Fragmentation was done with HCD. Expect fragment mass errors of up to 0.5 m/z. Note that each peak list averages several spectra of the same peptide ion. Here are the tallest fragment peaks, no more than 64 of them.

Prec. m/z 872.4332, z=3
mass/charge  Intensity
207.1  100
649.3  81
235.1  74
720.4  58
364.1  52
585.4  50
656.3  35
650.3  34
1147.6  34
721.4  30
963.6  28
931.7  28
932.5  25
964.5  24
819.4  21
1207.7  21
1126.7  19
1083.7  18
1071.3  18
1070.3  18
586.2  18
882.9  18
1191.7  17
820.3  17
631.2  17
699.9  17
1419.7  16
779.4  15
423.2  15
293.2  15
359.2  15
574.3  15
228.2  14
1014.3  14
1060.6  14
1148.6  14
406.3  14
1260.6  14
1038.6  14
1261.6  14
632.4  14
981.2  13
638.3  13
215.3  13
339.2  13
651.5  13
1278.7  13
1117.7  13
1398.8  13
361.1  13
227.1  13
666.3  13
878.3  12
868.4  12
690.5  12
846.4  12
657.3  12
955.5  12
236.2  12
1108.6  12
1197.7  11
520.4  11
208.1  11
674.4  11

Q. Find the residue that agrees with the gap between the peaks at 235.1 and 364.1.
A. Delta = 129.0; match: glutamate (E) (residue mass 129.0).

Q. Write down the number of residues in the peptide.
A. Its length is 22 residues.

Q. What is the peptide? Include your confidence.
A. AYELNVFSFFHLSQLVAPEM[Oxidation]EK
Assignment confidence: very strong

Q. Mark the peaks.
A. 207.1 [a(2)] | 649.3 [y(5)] | 235.1 [b(2)] | 720.4 [y(6)] | 364.1 [b(3)] | 650.3 [y(5) isotope] | 1147.6 [y(10)] | 721.4 [y(6) isotope] | 963.6 [y(16)++] | 932.5 [y(8)] | 819.4 [y(7)] | 1126.7 [y(19)++] | 1070.3 [y(18)++] | 423.2 [y(3)] | 574.3 [b(5)-NH3 or y(10)++] | 1060.6 [y(9)] | 1148.6 [y(10) isotope] | 1260.6 [y(11)] | 1261.6 [y(11) isotope] | 1117.7 [y(19)-H2O++] | 690.5 [b(6) or y(12)-H2O++] | 846.4 [y(14)++]

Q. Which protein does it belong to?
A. 7alpha-hydroxysteroid dehydrogenase (hdhA, P0AET8), residues 114 to 135.

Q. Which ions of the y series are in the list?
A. y3, y5, y6, y7, y8, y9, y10, y11, y14, y16, y18 and y19.

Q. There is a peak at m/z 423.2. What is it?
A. Peak m/z 423.2 -> y(3): the last 3 residues (MEK), charge 1+.

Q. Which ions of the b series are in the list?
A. b2 and b3.